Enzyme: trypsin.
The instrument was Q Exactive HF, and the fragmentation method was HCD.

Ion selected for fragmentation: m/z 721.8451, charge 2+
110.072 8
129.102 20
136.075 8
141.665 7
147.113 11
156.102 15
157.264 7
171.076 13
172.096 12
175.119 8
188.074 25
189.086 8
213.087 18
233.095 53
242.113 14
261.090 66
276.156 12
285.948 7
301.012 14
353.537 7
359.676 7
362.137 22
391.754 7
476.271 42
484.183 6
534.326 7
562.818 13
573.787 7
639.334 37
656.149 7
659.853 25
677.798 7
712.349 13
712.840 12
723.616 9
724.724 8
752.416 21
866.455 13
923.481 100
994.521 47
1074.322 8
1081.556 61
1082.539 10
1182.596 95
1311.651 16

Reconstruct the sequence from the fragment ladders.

The neutral mass is 1441.676 Da for the 2+ precursor at m/z 721.8451.

y ions read from the C-terminal end; the starting point is water plus a proton (19.018):
y1 147.113: +128.095 = K
y2 276.156: +129.043 = E
y? 476.271: +200.115 = a gap consistent with L/I + S, or T + V
y? 639.334: +163.063 = Y
y? 752.416: +113.082 = L/I
y? 866.455: +114.039 = N
y? 923.481: +57.026 = G
y? 994.521: +71.040 = A
y? 1081.556: +87.035 = S
y? 1182.596: +101.040 = T
y? 1311.651: +129.055 = E
Taking the last y ion from MH+ leaves 131.03 = M

b ions, from the N-terminus, starting at a proton (1.007):
b2 261.090: +260.083 = a gap consistent with E + M
b3 362.137: +101.047 = T

These steps get as far as METSAGNLY[200.115 Da]EK, leaving the gaps open. Read L as L or I.

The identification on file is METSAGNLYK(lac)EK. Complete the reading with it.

- K(lac): calculated 200.116, observed 200.115
Whole peptide: calculated 1441.676 Da, measured 1441.676.

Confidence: fairly confident
Fragment assignments: y1-H2O 129.102, Imm-Y 136.075, y1 147.113, internal TS-H2O 171.076, internal TS 189.086, a2 233.095, b2 261.090, y2 276.156, b3 362.137, y3 476.271, y4 639.334, parent-H2O 2+ 712.840, y5 752.416, y6 866.455, y7 923.481, y8 994.521, y9 1081.556, y10 1182.596, y11 1311.651